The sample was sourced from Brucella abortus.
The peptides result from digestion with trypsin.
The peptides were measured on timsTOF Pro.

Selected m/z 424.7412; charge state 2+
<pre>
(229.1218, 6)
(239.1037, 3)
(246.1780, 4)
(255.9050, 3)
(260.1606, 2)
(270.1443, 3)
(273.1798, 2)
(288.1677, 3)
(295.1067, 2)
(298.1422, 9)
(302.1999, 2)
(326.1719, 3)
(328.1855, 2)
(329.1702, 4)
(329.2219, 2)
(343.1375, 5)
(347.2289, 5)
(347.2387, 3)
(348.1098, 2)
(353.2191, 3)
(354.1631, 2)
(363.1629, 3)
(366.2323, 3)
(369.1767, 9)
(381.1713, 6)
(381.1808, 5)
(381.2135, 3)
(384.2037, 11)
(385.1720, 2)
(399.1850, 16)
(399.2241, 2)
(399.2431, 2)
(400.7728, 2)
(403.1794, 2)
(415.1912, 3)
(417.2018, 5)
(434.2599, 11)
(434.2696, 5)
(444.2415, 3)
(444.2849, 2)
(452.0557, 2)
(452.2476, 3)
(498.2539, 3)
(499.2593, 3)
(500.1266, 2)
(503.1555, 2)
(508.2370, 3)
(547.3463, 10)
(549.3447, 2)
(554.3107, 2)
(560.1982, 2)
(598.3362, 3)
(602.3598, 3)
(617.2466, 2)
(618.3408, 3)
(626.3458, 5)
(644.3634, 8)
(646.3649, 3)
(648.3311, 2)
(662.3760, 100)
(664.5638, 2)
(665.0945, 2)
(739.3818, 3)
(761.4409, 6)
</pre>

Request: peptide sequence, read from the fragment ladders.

The precursor m/z of 424.7412 at charge 2+ translates to a neutral mass of 847.468 Da.

y ladder, read from the C-terminal end, beginning with water plus a proton (19.018):
y2 246.1780: +227.1602 = a mass that would fit K + V
y3 347.2289: +101.0509 = T
y4 434.2599: +87.0310 = S
y5 547.3463: +113.0864 = L/I
y6 662.3760: +115.0297 = D
y7 761.4409: +99.0649 = V
From the last y ion to the whole peptide (MH+): 87.03 = S

What the steps support is SVDLST[227.1602 Da]; they leave the rest open. Mass does not tell L from I, so L stands for either.

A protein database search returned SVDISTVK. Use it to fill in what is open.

Gap 227.1602 -> VK (227.163)
Whole peptide: calculated 847.465 Da, measured 847.468.

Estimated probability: 0.99
Assignments:
| m/z | ion |
|---|---|
| 246.1780 | y2 |
| 328.1855 | int(VDI) |
| 329.2219 | y3-H2O |
| 347.2289 | y3 |
| 434.2599 | y4 |
| 547.3463 | y5 |
| 644.3634 | y6-H2O |
| 662.3760 | y6 |
| 761.4409 | y7 |